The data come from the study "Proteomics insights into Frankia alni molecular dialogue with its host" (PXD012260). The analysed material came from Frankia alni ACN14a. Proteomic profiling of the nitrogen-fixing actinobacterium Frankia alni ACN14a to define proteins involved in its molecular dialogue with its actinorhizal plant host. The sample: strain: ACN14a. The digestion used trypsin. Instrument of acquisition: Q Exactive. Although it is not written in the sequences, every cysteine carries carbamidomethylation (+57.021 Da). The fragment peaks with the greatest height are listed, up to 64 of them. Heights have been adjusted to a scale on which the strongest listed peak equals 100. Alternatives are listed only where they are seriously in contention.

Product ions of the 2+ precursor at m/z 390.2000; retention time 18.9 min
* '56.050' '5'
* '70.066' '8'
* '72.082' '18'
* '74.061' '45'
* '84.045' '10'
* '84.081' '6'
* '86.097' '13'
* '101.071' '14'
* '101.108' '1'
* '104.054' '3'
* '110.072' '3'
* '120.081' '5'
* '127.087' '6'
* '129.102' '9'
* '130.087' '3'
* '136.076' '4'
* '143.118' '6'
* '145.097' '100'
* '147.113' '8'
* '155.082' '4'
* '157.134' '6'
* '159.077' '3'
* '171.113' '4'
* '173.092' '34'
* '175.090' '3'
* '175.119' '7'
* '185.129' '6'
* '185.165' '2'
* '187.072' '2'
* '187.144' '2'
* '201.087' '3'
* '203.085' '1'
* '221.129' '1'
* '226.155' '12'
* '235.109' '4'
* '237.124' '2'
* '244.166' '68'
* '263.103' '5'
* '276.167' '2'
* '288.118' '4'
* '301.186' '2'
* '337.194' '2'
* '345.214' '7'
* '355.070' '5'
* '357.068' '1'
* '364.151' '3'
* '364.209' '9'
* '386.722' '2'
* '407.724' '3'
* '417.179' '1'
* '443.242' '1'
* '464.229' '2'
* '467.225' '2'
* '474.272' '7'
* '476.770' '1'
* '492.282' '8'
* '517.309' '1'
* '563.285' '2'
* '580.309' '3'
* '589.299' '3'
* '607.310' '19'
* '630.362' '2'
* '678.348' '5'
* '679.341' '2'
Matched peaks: {"147.113": "y1+ +K", "244.166": "y2+ +P", "345.214": "y3+ +T", "492.282": "y4+ +F", "607.310": "y5+ +D", "678.348": "y6+ +A", "173.092": "b2+ +TA", "288.118": "b3+ +D", "129.102": "y1-H2O+", "130.087": "y1-NH3+", "226.155": "y2-H2O+", "474.272": "y4-H2O+", "589.299": "y5-H2O+", "155.082": "b2-H2O+", "417.179": "b4-H2O+", "74.061": "a1+", "145.097": "a2+", "159.077": "internal AD-CO", "187.072": "internal AD", "235.109": "internal DF-CO", "263.103": "internal DF", "364.151": "internal DFT", "70.066": "immonium P", "84.081": "immonium K-NH3", "101.108": "immonium K", "120.081": "immonium F"}
Top candidate: TADFTPK, almost certain, 99%
Formula: C35H54N8O12
Precursor mass error: -0.9 ppm
Matched intensity: 69%
Species: Frankia alni
Measured neutral mass: 778.385 Da
Residues the ladder does not order: none